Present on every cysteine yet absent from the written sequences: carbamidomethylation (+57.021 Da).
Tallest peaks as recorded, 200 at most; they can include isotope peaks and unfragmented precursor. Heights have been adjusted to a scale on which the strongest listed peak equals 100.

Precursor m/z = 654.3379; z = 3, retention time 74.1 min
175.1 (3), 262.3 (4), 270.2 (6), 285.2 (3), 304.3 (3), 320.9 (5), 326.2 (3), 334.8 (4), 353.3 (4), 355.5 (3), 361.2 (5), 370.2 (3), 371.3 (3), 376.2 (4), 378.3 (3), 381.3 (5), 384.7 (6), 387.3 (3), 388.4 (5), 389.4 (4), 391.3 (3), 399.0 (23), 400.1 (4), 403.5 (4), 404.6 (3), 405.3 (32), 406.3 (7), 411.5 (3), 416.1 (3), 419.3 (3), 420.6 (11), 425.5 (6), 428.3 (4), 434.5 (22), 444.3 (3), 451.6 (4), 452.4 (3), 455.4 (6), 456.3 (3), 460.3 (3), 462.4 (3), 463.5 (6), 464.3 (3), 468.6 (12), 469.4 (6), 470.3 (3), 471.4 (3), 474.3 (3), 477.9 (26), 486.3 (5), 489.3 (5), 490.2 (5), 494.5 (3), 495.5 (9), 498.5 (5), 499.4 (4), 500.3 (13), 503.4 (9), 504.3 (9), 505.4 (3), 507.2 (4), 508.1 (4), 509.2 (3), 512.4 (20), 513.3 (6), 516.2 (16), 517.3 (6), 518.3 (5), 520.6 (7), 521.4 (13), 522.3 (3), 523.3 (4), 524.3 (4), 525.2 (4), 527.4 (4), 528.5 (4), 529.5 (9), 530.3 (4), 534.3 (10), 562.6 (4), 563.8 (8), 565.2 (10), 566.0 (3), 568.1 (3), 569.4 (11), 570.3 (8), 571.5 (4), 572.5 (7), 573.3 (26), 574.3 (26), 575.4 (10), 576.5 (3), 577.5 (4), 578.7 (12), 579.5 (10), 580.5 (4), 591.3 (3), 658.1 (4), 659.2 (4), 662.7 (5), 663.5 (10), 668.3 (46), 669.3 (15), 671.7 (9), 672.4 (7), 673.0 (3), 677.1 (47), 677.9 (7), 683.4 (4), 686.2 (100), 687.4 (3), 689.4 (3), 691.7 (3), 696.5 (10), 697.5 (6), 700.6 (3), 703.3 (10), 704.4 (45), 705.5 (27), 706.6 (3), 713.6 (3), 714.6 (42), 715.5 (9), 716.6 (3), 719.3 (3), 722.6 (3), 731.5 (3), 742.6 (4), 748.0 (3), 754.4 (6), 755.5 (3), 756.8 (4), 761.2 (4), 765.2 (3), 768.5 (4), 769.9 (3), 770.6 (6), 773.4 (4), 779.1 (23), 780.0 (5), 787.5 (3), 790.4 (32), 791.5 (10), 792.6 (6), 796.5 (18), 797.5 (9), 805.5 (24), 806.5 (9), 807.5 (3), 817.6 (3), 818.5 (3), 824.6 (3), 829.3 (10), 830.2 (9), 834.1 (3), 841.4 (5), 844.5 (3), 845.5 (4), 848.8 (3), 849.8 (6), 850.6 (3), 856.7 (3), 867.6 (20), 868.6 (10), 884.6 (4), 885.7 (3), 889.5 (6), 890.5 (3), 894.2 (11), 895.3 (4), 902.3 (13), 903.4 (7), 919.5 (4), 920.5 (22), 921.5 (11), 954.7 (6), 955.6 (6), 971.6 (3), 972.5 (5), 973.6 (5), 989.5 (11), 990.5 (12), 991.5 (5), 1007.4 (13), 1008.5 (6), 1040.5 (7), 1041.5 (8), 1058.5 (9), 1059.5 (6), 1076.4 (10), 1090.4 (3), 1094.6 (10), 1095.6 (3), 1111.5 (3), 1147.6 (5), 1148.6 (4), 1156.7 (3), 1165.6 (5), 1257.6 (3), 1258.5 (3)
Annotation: 175.1 (y1 +R), 304.3 (y2 +E), 405.3 (y3 +T), 534.3 (y4 +E), 591.3 (y5 +G), 704.4 (y6 +I), 805.5 (y7 +T), 920.5 (y8 +D), 1007.4 (y9 +S), 504.3 (y9++), 1094.6 (y10 +S), 1165.6 (y11 +A), 270.2 (b2 +LR), 512.4 (b4 +EL), 569.4 (b5 +G), 668.3 (b6 +V), 796.5 (b7 +Q), 399.0 (b7++), 867.6 (b8 +A), 434.5 (b8++), 477.9 (b9++ +S), 1041.5 (b10 +S), 521.4 (b10++), 1156.7 (b11 +D), 1257.6 (b12 +T), 686.2 (b13++ +I), 714.6 (b14++ +G), 779.1 (b15++ +E), 829.3 (b16++ +T), 894.2 (b17++ +E), 516.2 (y4-H2O), 573.3 (y5-H2O), 989.5 (y9-H2O), 990.5 (y9-NH3), 677.1 (b13-H2O++), 371.3 (a3), 495.5 (y9-H2O++ or b4-NH3), 574.3 (y11-H2O++ or y5-NH3), 406.3 (y3 isotope), 513.3 (b4 isotope), 517.3 (y4-H2O isotope), 669.3 (b6 isotope), 705.5 (y6 isotope), 797.5 (b7 isotope), 806.5 (y7 isotope), 868.6 (b8 isotope), 921.5 (y8 isotope), 991.5 (y9-NH3 isotope), 1008.5 (y9 isotope), 1095.6 (y10 isotope)
Plausible peptides:
  LRELGVQASSDTIGETER (99%)
Modified residues: none | Calculated monoisotopic mass: 1959.9861 Da | Precursor error: +2.9 ppm | Bonds covered: 15 of 17 | Measured neutral mass: 1959.992 Da

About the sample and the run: Sample details: organism: Bdellovibrio bacteriovorus; material: cells; extract: sucrose gradient top fraction (soluble cytosolic proteins); method: LTQ Orbitrap Velos, CID, 120 min stepped gradient. The sample was digested using trypsin. Tandem mass spectra were obtained by CID. Low-resolution MS/MS; allow 0.5 m/z on fragment masses.